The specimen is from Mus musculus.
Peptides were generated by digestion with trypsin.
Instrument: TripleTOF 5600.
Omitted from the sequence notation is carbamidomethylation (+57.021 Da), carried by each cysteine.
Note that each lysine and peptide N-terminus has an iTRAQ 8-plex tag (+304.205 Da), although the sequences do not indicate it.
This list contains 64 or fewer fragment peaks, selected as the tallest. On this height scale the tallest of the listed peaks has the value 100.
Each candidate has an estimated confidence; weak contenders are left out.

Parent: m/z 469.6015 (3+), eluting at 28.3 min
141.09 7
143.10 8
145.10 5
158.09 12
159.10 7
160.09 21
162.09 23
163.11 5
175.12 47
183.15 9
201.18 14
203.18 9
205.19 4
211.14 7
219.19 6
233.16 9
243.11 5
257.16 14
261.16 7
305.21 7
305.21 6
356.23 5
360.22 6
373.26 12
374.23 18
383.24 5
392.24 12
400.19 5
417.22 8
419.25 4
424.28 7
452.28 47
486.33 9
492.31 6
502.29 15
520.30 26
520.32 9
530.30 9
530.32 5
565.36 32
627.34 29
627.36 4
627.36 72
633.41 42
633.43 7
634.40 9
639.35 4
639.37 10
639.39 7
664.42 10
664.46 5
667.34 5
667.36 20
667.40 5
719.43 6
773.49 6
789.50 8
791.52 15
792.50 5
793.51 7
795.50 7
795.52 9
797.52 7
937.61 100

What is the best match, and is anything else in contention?
SQFLPINQR
Estimated confidence: 99%

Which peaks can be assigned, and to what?
- 158.09: y1-NH3
- 175.12: y1
- 392.24: b1
- 400.19: y3-NH3
- 417.22: y3
- 492.31: a2
- 502.29: b2-H2O
- 520.30: b2
- 530.30: y4
- 627.36: y5
- 639.37: a3
- 667.36: b3

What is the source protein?
Uncharacterized protein FLJ45252 homolog (Q6PIU9), residues 105 to 113; it is shared, with other genes numbering 1.